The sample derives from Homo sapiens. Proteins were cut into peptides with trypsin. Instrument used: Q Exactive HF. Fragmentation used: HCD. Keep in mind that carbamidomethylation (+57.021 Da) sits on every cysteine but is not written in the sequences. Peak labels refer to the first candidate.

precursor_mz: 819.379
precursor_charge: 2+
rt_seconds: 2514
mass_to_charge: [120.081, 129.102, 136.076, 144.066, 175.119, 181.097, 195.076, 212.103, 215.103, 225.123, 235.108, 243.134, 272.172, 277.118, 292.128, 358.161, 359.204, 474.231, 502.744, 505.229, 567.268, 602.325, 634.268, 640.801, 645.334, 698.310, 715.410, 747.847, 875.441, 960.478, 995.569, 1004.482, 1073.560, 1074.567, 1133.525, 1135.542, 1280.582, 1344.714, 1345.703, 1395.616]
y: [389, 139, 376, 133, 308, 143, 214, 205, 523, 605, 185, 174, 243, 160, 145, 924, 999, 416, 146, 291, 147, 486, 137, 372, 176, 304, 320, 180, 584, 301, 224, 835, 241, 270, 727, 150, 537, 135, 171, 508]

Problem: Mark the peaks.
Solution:
* 359.204 = y3
* 225.123 = b2-H2O
* 1395.616 = y11
* 602.325 = y5
* 474.231 = y4
* 120.081 = imm. F
* 175.119 = y1
* 698.310 = y11^2
* 505.229 = internal-VEFE
* 272.172 = y2
* 747.847 = y12^2
* 243.134 = b2
* 144.066 = b1

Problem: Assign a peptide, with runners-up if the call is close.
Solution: (+42.01)-TVEFEECVKDSPR
Confidence: 99%

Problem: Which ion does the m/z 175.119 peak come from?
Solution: m/z 175.119 corresponds to y1, i.e. the last residue (R), charge 1+.